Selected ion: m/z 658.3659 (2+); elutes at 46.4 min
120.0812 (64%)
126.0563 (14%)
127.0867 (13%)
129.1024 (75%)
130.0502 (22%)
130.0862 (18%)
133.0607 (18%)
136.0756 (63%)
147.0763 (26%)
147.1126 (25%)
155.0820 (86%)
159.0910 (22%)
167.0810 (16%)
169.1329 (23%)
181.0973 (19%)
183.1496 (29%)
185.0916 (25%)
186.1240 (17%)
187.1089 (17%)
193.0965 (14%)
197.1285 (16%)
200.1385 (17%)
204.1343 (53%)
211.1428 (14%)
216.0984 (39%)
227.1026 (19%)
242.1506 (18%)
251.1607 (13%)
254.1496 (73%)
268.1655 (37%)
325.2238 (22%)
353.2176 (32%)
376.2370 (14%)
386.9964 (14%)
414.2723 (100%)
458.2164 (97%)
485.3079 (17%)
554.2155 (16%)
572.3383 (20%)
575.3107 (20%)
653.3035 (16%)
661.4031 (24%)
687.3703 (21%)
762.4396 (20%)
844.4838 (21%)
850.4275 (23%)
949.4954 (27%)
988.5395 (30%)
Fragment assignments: 147.1126 y(1), 204.1343 y(2), 414.2723 y(4), 485.3079 y(5), 572.3383 y(6), 687.3703 y(7), 850.4275 y(8), 949.4954 y(9), 211.1428 b(2), 268.1655 b(3), 129.1024 y(1)-H2O, 130.0862 y(1)-NH3, 186.1240 y(2)-H2O, 187.1089 y(2)-NH3, 183.1496 a(2), 254.1496 PGV internal, 353.2176 PGVV internal, 136.0756 Y immonium
Possible sequences:
- IPGVVYDSAPIGK	99%
Modifications: none
Molecular formula: C61H98N14O18
Matched intensity: 46%
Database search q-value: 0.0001
Measured neutral mass: 1314.717 Da
Specificity: one end was not made by the enzyme
Order not shown by the fragments: I1-P2, P10-I11

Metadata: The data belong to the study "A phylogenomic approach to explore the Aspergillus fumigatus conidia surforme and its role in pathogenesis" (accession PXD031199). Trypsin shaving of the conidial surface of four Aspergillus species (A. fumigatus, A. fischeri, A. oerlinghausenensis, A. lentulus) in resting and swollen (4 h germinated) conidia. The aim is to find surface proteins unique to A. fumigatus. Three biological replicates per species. Conditions of this sample: material: conidial surface peptides (trypsin shaving); medium: potato dextrose agar. Proteolytic enzyme: trypsin. Recorded on Q Exactive HF.